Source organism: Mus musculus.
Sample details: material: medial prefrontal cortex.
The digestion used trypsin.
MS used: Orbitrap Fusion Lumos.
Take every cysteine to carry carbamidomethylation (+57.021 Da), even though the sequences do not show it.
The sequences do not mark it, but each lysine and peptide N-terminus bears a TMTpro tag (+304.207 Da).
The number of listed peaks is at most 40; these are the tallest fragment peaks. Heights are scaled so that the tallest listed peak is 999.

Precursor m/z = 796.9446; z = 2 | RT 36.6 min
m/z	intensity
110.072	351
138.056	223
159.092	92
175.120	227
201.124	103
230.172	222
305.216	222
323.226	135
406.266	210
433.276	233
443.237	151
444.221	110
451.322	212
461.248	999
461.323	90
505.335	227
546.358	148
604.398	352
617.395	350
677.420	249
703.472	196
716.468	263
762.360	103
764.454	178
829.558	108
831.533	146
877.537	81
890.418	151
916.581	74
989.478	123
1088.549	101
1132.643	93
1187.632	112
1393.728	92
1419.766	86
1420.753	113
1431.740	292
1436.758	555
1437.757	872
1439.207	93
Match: TVVVQWDQGTR
P(correct): 0.99
Other possibilities: none in contention
Elemental formula: C64[13C]7H114N18[15N]2O21
Calculated monoisotopic mass: 1591.8643 Da
Mass error: +6.5 ppm
Backbone bonds with an ion: 7 of 10
Protein match: E3 ubiquitin-protein ligase MIB2 (Mib2, Q8R516)
Residues: 51-61
Neutral mass: 1591.875 Da
Explained peaks:
159.09 → immonium W
175.12 → y1+
305.22 → tag ion
406.27 → b1+
443.24 → y4-H2O+
444.22 → y4-NH3+
461.25 → y4+
505.34 → b2+
604.40 → b3+
703.47 → b4+
762.36 → y6+
831.53 → b5+
890.42 → y7+
989.48 → y8+
1088.55 → y9+
1132.64 → b7+
1187.63 → y10+
Apparently also in the isolation window: QLAVISPEK (2+), giving y1+ 451.32, b2+ 546.36, b3+ 617.40, y3+ 677.42, b4+ 716.47, y4+ 764.45, b5+ 829.56, y5+ 877.54, b6+ 916.58